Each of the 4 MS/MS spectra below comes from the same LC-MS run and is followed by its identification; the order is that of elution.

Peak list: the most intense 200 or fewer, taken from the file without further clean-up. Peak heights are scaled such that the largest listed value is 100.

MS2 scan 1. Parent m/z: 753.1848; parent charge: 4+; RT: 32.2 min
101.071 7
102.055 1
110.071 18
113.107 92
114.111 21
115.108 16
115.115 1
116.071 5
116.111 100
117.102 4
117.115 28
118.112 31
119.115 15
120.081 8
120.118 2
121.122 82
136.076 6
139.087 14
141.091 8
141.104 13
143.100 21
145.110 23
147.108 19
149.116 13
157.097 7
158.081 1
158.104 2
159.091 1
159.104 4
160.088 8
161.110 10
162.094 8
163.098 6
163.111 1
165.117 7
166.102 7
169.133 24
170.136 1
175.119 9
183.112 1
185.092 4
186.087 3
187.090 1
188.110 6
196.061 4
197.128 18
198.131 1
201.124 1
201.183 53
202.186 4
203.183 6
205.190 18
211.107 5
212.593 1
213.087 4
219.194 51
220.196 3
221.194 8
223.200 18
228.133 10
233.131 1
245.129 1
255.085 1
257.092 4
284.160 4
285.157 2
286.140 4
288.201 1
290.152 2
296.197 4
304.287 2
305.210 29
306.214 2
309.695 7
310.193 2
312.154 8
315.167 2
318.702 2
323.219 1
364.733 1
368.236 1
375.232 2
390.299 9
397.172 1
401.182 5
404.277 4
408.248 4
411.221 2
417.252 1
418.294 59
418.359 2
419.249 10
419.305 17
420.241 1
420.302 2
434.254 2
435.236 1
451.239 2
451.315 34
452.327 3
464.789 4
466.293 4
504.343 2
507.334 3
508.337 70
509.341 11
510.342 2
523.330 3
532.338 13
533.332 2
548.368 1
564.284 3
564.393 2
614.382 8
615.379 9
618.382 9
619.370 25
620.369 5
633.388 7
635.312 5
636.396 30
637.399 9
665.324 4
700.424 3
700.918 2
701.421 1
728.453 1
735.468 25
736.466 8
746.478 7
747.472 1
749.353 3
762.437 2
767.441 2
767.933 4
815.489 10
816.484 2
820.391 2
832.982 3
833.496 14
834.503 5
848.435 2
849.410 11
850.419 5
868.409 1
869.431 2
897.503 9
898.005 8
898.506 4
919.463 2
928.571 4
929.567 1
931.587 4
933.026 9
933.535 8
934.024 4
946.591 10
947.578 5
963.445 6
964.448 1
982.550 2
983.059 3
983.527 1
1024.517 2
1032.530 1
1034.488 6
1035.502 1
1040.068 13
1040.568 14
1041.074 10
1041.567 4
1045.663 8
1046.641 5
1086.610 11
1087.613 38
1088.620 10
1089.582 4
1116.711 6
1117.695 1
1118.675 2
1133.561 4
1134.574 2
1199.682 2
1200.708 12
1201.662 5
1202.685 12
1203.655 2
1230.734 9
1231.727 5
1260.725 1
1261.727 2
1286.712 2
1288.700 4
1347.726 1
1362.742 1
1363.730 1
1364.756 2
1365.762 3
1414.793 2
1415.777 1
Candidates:
1. (+304.21)-NITLSLVANPSHLEAVDPVVQGK(+304.21) | 0.99
Monoisotopic mass: 3008.7120 Da
Precursor mass error: -0.6 ppm
Source protein: 2-oxoglutarate dehydrogenase complex component E1 (A0A3Q1G992)
Ions assigned: 116.111: reporter ion | 113.107: reporter ion | 121.122: reporter ion | 508.337: y2 | 451.315: y1 | 118.112: reporter ion | 636.396: y3 | 305.210: tag ion | 117.115: reporter ion | 735.468: y4 | 619.370: y3-NH3 | 114.111: reporter ion | 110.071: immonium H | 115.108: reporter ion | 119.115: reporter ion | 833.496: b5 | 1040.568: b17^2+i | 1040.068: b17^2 | 532.338: b2 | 509.341: y2+i | 946.591: b6 | 419.249: b1 | 815.489: b5-H2O | 1041.074: b17^2+2i | 1230.734: b9 | 897.503: b14^2 | 618.382: y3-H2O | 615.379: b3-H2O | 637.399: y3+i | 933.026: b15^2 | 736.466: y4+i | 933.535: b15^2+i | 312.154: internal VDP | 1045.663: b7 | 898.005: b14^2+i | 101.071: immonium Q | 746.478: b4 | 633.388: b3 | 1116.711: b8 | 1231.727: b9+i | 620.369: y3-NH3+i | 834.503: b5+i | 635.312: internal PSHLEA | 117.102: reporter ion | 296.197: internal PVV | 931.587: y6 | 466.293: y6^2 | 286.140: internal AVD | 898.506: b14^2+2i | 928.571: b6-H2O | 1041.567: b17^2+3i | 767.933: b12-NH3^2 | 832.982: b13^2 | 983.059: b16^2+i | 767.441: b12-H2O^2 | 318.702: y3^2 | 285.157: internal VAN | 306.214: tag ion+i | 120.118: reporter ion | 504.343: a2 | 310.193: y3-NH3^2 | 1199.682: y9-NH3 | 1414.793: b11 | 982.550: b16^2 | 510.342: y2+2i | 411.221: internal VDPV | 435.236: internal PSHL | 102.055: immonium E | 368.236: y4^2 | 929.567: b6-H2O+i | 115.115: reporter ion | 728.453: b4-H2O

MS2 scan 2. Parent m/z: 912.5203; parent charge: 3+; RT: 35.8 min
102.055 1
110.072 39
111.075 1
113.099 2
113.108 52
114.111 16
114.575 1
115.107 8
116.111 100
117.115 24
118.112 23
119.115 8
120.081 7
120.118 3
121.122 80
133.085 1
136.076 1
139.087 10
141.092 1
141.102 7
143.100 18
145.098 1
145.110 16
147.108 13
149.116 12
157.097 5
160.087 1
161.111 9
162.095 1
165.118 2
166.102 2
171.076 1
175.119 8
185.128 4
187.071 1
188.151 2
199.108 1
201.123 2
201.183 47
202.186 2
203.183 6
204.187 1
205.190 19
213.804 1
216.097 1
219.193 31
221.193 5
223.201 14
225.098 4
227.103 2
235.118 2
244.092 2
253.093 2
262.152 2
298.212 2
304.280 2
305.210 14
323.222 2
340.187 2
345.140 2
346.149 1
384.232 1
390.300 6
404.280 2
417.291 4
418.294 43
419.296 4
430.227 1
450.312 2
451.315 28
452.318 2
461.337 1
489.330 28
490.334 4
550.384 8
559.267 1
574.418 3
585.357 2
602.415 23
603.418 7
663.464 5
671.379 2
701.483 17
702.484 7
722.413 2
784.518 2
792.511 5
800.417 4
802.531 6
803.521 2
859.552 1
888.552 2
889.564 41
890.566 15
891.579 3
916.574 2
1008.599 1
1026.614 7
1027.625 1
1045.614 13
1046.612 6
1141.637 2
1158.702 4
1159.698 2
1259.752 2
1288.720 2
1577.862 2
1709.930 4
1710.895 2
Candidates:
1. (+304.21)-LALVTGGEITSTFDHPELVK(+304.21) | 0.99
Monoisotopic mass: 2734.5367 Da
Precursor mass error: +0.9 ppm
Ions assigned: 116.111: reporter ion | 121.122: reporter ion | 113.108: reporter ion | 418.294: b1 | 889.564: y5 | 110.072: immonium H | 489.330: b2 | 451.315: y1 | 117.115: reporter ion | 602.415: b3 | 118.112: reporter ion | 701.483: b4 | 114.111: reporter ion | 890.566: y5+i | 305.210: tag ion | 1045.614: b8 | 115.107: reporter ion | 119.115: reporter ion | 550.384: y2 | 1026.614: y6 | 603.418: b3+i | 702.484: b4+i | 802.531: b5 | 390.300: a1 | 1046.612: b8+i | 663.464: y3 | 792.511: y4 | 419.296: b1+i | 1158.702: b9 | 225.098: internal DH-CO | 1709.930: b14 | 185.128: internal AL | 490.334: b2+i | 574.418: a3 | 120.118: reporter ion | 1159.698: b9+i | 452.318: y1+i | 253.093: internal DH | 345.140: internal TGGE | 227.103: internal PE | 235.118: internal HP | 340.187: internal PEL | 916.574: b7 | 1141.637: y7 | 1288.720: y8 | 784.518: b5-H2O | 1259.752: b10 | 244.092: internal GGE | 201.123: internal VT | 1577.862: y11 | 1027.625: y6+i | 859.552: b6 | 461.337: a2 | 1008.599: y6-H2O | 187.071: internal GE | 199.108: internal PE-CO | 216.097: internal TGG | 111.075: immonium H+i | 102.055: immonium E

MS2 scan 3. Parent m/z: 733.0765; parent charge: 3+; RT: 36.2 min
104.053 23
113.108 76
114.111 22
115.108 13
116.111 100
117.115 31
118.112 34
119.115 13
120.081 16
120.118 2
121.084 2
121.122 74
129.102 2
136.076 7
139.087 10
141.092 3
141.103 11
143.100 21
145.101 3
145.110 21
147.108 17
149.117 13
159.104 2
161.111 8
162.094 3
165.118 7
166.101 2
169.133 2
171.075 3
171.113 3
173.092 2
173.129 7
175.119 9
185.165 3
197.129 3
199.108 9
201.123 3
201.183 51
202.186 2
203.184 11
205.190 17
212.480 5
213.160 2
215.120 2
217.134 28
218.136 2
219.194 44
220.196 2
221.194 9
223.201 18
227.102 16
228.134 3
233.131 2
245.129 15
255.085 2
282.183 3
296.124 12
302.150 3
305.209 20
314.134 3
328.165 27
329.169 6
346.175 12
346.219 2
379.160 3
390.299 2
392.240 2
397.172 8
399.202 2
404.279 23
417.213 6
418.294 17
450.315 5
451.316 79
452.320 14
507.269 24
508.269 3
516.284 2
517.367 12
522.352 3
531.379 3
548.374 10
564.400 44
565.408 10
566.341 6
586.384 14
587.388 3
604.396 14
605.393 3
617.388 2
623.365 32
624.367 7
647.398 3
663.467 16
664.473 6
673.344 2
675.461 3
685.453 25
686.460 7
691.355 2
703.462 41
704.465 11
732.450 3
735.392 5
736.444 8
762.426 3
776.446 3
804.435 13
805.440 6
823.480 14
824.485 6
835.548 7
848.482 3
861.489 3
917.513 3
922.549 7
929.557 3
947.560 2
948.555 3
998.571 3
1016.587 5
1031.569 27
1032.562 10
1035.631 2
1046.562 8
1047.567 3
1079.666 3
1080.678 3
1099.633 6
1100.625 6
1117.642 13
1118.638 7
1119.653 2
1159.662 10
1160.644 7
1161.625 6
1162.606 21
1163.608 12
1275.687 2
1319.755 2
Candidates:
1. (+304.21)-SDPSILGGMIVSIGDK(+304.21) | 0.90
Monoisotopic mass: 2196.2285 Da
Precursor mass error: -9.5 ppm
Ions assigned: 116.111: reporter ion | 451.316: y1 | 113.108: reporter ion | 121.122: reporter ion | 118.112: reporter ion | 623.365: y3 | 117.115: reporter ion | 1031.569: b8 | 507.269: b2 | 104.053: immonium M | 114.111: reporter ion | 1162.606: b9 | 305.209: tag ion | 823.480: y5 | 452.320: y1+i | 119.115: reporter ion | 115.108: reporter ion | 804.435: b5 | 1163.608: b9+i | 736.444: y4 | 624.367: y3+i | 922.549: y6 | 566.341: y2 | 805.440: b5+i | 824.485: y5+i | 508.269: b2+i | 917.513: b6 | 228.134: internal LGG | 302.150: internal GMI | 776.446: a5 | 120.118: reporter ion | 1035.631: y7 | 392.240: b1 | 673.344: b4-H2O | 1275.687: b10 | 691.355: b4

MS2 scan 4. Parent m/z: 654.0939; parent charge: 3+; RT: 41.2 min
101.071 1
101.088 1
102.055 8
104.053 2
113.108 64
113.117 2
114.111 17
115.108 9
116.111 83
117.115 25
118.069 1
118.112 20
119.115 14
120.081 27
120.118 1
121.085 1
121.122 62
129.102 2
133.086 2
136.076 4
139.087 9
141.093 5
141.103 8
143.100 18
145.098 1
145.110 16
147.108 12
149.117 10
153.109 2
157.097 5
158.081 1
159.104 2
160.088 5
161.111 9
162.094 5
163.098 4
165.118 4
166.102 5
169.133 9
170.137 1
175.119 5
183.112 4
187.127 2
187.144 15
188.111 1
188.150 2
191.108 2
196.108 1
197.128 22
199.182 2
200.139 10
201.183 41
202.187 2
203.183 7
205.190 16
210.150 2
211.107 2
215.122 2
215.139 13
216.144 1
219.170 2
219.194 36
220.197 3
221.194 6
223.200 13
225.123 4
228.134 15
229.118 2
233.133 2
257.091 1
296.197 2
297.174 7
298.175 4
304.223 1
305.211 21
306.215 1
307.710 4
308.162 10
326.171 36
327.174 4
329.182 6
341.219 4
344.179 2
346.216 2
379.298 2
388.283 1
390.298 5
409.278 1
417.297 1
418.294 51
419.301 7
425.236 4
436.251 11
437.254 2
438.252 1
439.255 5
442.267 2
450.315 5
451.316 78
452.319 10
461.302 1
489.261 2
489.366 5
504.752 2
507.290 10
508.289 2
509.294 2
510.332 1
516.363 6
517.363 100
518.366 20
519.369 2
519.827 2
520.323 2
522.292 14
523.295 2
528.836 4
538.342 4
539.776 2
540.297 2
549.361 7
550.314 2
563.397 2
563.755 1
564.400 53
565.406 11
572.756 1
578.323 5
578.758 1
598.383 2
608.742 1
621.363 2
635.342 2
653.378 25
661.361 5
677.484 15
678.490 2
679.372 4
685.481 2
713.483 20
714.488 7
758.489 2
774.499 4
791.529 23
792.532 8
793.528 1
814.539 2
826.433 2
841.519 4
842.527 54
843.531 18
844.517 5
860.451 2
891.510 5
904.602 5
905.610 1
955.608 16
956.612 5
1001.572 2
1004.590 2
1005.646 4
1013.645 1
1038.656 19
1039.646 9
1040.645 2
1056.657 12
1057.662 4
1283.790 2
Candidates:
1. (+304.21)-IVPVEITINLLK(+304.21) | 0.99
Monoisotopic mass: 1959.2594 Da
Precursor mass error: +0.3 ppm
Source protein: UMP-CMP kinase (CMPK1, A0A3Q1F6W2)
Ions assigned: 517.363: b2 | 116.111: reporter ion | 451.316: y1 | 113.108: reporter ion | 121.122: reporter ion | 842.527: b5 | 564.400: y2 | 418.294: b1 | 326.171: internal PVE | 117.115: reporter ion | 791.529: y4 | 197.128: internal VP | 305.211: tag ion | 118.112: reporter ion | 713.483: b4 | 518.366: b2+i | 843.531: b5+i | 114.111: reporter ion | 955.608: b6 | 187.144: internal IT-CO | 228.134: internal IN | 677.484: y3 | 119.115: reporter ion | 215.139: internal IT | 1056.657: b7 | 565.406: y2+i | 200.139: internal IN-CO | 452.319: y1+i | 169.133: internal VP-CO | 115.108: reporter ion | 792.532: y4+i | 102.055: immonium E | 714.488: b4+i | 419.301: b1+i | 329.182: internal TIN | 956.612: b6+i | 390.298: a1 | 439.255: internal PVEI | 904.602: y5 | 489.366: a2 | 341.219: internal INL | 774.499: y4-NH3 | 327.174: internal PVE+i | 1057.662: b7+i | 425.236: internal VPVE | 211.107: internal VE-H2O | 1283.790: b9 | 113.117: reporter ion | 678.490: y3+i | 540.297: internal PVEIT | 344.179: internal EIT | 519.369: b2+2i | 296.197: internal VPV | 442.267: internal ITIN | 229.118: internal VE | 216.144: internal IT+i | 905.610: y5+i | 120.118: reporter ion | 170.137: internal VP-CO+i | 306.215: tag ion+i

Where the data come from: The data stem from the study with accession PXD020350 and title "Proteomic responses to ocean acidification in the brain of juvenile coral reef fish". The sample originates from Acanthochromis polyacanthus. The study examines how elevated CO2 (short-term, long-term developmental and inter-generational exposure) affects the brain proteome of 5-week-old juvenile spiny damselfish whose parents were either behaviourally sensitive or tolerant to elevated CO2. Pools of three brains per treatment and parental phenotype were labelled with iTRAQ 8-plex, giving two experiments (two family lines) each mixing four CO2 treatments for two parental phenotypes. The digest was prepared with trypsin. Spectra were acquired on Q Exactive HF.